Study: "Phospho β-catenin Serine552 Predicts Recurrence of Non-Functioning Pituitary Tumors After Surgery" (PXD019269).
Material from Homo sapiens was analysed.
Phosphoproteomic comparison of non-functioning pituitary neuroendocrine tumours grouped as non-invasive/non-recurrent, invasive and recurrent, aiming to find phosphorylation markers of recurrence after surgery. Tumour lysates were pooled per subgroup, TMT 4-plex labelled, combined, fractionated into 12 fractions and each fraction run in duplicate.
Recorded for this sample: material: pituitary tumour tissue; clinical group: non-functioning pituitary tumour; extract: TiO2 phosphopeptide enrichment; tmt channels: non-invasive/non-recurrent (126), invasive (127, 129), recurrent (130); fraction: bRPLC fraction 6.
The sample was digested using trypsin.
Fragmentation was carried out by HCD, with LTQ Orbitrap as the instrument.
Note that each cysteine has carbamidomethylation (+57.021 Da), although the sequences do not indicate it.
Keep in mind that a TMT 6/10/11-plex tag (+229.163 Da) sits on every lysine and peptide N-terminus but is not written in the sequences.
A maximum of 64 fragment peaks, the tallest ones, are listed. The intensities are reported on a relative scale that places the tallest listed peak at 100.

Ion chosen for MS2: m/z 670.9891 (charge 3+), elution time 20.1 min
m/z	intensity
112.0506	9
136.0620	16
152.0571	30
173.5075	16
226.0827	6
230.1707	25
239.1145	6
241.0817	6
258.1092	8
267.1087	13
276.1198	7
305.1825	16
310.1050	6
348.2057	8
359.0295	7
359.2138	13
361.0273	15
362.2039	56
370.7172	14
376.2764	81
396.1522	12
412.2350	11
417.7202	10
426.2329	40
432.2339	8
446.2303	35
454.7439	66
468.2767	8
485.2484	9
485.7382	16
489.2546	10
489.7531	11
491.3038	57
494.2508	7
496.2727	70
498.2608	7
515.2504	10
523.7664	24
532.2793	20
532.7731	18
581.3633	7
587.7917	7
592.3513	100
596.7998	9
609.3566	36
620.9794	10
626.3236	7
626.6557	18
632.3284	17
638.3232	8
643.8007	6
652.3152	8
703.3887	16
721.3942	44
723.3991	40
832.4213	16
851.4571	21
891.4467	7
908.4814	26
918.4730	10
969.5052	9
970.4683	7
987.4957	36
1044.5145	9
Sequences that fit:
1) EHLNQGSS(+79.97)QETDK	75%
2) EHLNQGS(+79.97)SQETDK	25%
The doubt is over which residue is modified.
Protein match: Secretogranin-2 (SCG2, P13521)
Position in protein: 549-561
Organism: Homo sapiens
Observed mass: 2009.945 Da
Fragment ions, taking the likeliest candidate: whole tag 230.1707; int. QE 258.1092; b3^2+ 305.1825; b1 359.2138; b4^2+ 362.2039; y1 376.2764; b5-NH3^2+ 417.7202; b5^2+ 426.2329; b6-NH3^2+ 446.2303; b6^2+ 454.7439; a2 468.2767; b7-H2O^2+ 489.2546; b7-H2O^2+ 13C 489.7531; y2 491.3038; b2 496.2727; b7^2+ 498.2608; b8-H3PO4^2+ 532.7731; a3 581.3633; y3 592.3513; b9-H3PO4^2+ 596.7998; b3 609.3566; y4-H2O 703.3887; y4 721.3942; b4 723.3991; y5-NH3 832.4213; b5 851.4571; b6-NH3 891.4467; b6 908.4814; y6-H3PO4 918.4730